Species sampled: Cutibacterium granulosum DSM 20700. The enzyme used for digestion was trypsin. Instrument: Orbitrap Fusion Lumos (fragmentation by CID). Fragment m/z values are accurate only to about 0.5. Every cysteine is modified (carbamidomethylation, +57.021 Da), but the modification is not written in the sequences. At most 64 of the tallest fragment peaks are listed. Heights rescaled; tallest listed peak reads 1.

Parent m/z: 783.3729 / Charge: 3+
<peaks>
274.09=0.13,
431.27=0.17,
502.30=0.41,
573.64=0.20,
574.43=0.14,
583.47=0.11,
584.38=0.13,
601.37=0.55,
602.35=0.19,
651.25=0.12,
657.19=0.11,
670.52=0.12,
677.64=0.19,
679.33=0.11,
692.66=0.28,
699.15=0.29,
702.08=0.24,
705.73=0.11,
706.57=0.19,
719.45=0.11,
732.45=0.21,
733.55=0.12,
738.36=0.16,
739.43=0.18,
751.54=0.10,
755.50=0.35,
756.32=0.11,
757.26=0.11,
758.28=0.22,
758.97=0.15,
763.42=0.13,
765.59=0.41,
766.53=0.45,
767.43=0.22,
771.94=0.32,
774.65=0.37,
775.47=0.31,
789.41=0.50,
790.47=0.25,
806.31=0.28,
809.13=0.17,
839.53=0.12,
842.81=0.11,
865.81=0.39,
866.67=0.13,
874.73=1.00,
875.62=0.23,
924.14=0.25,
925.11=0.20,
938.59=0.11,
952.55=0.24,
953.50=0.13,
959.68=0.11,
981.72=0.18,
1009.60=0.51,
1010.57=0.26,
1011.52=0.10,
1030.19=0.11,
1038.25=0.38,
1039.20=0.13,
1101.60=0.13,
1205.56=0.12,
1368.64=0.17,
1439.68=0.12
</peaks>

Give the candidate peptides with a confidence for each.
SWNNVHTVYTHGYGMVAAAGGR, 99%

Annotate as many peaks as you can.
431.27 y(5); 732.45 y(8) +MVA; 789.41 y(9) +G; 952.55 y(10) +Y; 1009.60 y(11) +G; 755.50 y(15)++; 806.31 y(16)++ +T; 1038.25 y(20)++; 692.66 y(20)+++; 274.09 b(2) +SW; 738.36 b(6); 839.53 b(7) +T; 938.59 b(8) +V; 1101.60 b(9) +Y; 670.52 b(11)++ +TH; 699.15 b(12)++ +G; 809.13 b(14)++ +YG; 959.68 b(17)++ +MVA; 502.30 y(6) or b(4); 584.38 y(7)-NH3 or b(5)-NH3; 601.37 y(7) or b(5); 874.73 y(17)++ or b(15)++; 924.14 y(18)++ or b(16)++; 733.55 y(8) 13C; 790.47 y(9) 13C; 953.50 y(10) 13C; 1010.57 y(11) 13C

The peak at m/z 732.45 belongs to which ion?
m/z 732.45 represents y(8), namely the last 8 residues (MVAAAGGR), charge 1+.

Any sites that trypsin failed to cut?
Missed cleavages: none.

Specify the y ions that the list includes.
y5, y8, y9, y10, y11, y15, y16 and y20.

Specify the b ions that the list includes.
b2, b6, b7, b8, b9, b11, b12, b14 and b17.